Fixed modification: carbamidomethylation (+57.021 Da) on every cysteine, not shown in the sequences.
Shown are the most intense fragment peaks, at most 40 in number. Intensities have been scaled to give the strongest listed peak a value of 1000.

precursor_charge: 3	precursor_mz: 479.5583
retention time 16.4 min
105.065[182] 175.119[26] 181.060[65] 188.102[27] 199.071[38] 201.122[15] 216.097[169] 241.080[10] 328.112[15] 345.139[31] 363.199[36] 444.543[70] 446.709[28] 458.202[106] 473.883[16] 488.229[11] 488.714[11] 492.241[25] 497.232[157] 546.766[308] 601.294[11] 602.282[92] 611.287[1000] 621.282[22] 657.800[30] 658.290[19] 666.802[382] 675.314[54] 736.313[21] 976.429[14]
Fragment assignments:
* 611.287 = y10++
* 666.802 = y11-NH3++
* 546.766 = y9++
* 216.097 = b2
* 497.232 = y8++
* 602.282 = y10-H2O++
* 675.314 = y11++
* 199.071 = b2-NH3
* 363.199 = y3
* 345.139 = b3
* 446.709 = y7++
* 188.102 = a2
* 175.119 = y1
* 492.241 = y4
* 621.282 = y5
* 736.313 = y6
* 473.883 = parent-NH3+++
* 328.112 = b3-NH3
* 201.122 = int(VT)
* 976.429 = y8-NH3
* 488.229 = y8-H2O++
* 488.714 = y8-NH3++
Hits:
1) SQEVTRDEESTR, 99%
Modified residues: none; Explained intensity: 84%; Backbone bonds with an ion: 10 of 11; From protein: BAG family molecular chaperone regulator 1 (BAG1, Q99933); Protein positions: 119-130; Organism: Homo sapiens; Measured neutral mass: 1435.653 Da; Order not fixed by the main ion series: S10-T11

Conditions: Sample species: Homo sapiens. Digested with trypsin. How were the ions fragmented? By HCD.